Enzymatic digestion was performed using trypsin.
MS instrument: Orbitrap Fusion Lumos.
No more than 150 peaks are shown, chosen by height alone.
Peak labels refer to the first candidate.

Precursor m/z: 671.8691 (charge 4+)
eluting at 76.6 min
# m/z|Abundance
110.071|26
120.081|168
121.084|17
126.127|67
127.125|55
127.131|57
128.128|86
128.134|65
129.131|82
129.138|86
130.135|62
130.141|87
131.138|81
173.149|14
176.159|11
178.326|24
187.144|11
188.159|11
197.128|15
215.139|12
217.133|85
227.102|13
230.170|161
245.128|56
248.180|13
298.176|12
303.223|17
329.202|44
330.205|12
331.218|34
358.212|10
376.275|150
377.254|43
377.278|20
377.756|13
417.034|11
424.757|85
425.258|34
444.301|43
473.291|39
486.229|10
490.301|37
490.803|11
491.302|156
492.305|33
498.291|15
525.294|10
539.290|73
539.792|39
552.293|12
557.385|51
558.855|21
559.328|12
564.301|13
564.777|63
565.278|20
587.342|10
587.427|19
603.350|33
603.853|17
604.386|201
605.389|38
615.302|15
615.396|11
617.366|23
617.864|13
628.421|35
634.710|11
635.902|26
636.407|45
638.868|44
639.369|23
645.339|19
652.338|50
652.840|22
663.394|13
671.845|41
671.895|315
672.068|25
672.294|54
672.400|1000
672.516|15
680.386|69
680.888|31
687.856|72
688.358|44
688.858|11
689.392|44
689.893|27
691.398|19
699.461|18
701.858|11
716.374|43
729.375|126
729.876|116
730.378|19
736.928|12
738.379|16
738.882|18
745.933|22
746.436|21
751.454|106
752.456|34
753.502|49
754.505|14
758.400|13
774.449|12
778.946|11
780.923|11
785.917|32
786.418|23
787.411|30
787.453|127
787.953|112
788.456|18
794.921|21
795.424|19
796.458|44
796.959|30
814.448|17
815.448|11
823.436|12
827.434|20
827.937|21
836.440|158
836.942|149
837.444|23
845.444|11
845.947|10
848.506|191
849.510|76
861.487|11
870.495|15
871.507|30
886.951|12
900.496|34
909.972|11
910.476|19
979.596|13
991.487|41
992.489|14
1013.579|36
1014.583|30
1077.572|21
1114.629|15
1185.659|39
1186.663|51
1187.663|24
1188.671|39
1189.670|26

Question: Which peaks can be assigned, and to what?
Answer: y(1) 376.28, y(2) 491.30, y(3) 604.39, y(4) 751.45, y(5) 848.51, y(5)^2 424.76, y(6)^2 498.29, y(10)^2 691.40, b(5) 1077.57, b(5)^2 539.29, b(7)^2 652.34, b(8)^2 687.86, b(9)^2 738.38, b(10)^2 794.92, b(11)^2 845.44, y(2)-H2O 473.29, b(3)-H3PO4 753.50, b(3)-H3PO4^2 377.25, b(5)-H3PO4 979.60, b(5)-H3PO4^2 490.30, b(7)-H3PO4^2 603.35, b(8)-H3PO4^2 638.87, b(9)-H3PO4^2 689.39, b(9)-H2O^2 729.38, b(10)-H3PO4^2 745.93, b(10)-H2O^2 785.92, b(11)-H3PO4^2 796.46, b(11)-H2O^2 836.44, b(12)-H2O^2 909.97, int. TL-CO 187.14, int. TL-H2O 197.13, int. TL 215.14, int. FP-CO 217.13, int. PE 227.10, int. FP 245.13, int. PFL 358.21, imm. F 120.08, cleaved tag 230.17, reporter 126.13, reporter 127.13, reporter 127.13, reporter 128.13, reporter 128.13, reporter 129.13, reporter 129.14, reporter 130.14, reporter 130.14, reporter 131.14, imm. F iso1 121.08, y(1) iso1 377.28, b(3)-H3PO4^2 iso1 377.76, y(5)^2 iso1 425.26, b(5)-H3PO4^2 iso1 490.80, y(2) iso1 492.31, b(5)^2 iso1 539.79, b(7)-H3PO4^2 iso1 603.85, y(3) iso1 605.39, b(8)-H3PO4^2 iso1 639.37, b(7)^2 iso1 652.84, b(8)^2 iso1 688.36, b(8)^2 iso2 688.86, b(9)-H3PO4^2 iso1 689.89, b(9)-H2O^2 iso1 729.88, b(9)-H2O^2 iso2 730.38, b(9)^2 iso1 738.88, b(10)-H3PO4^2 iso1 746.44, y(4) iso1 752.46, b(3)-H3PO4 iso1 754.51, b(10)-H2O^2 iso1 786.42, b(10)^2 iso1 795.42, b(11)-H3PO4^2 iso1 796.96, b(11)-H2O^2 iso1 836.94, b(11)-H2O^2 iso2 837.44, b(11)^2 iso1 845.95, y(5) iso1 849.51, b(12)-H2O^2 iso1 910.48

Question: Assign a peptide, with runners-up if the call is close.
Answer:
  (+229.16)-PK(+229.16)S(+79.97)PEPEATLTFPFLDK(+229.16) [near certain, 99%]